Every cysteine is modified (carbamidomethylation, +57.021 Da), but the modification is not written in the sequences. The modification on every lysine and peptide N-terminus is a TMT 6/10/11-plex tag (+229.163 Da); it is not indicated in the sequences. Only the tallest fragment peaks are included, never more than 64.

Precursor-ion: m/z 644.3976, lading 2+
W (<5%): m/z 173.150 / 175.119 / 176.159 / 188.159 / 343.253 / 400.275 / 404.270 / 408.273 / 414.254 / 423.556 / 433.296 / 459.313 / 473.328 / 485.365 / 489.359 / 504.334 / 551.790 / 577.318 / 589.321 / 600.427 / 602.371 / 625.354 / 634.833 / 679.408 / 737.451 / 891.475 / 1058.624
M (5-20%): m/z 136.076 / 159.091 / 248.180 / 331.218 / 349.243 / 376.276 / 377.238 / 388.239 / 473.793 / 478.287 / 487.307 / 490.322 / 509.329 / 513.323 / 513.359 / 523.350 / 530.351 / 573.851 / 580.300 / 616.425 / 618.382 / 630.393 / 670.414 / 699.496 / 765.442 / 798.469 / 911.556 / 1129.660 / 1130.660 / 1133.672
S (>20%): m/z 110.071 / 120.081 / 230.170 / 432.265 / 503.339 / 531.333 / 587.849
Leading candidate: GIAFFFK (90%)
Monoisotopic mass: 1286.7793 Da
Backbone bonds with an ion: 4 of 6
Protein: Matrix metalloproteinase-20 (Mmp20, P57748)
Residues: 356-362
Observed mass: 1286.781 Da
Matched peaks: 230.170: tag ion, 120.081: imm. F, 376.276: y1, 618.382: b4, 670.414: y3, 765.442: b5, 523.350: y2, 400.275: b2, 737.451: a5

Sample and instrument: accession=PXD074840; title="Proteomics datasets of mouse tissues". This sample is of Mus musculus origin. Conditions of this sample: strain: C57BL/6N; sex: male and female mixed in TMT set. Proteolysis was carried out with trypsin. Instrument used: Orbitrap Exploris 240. Fragmentation used: HCD.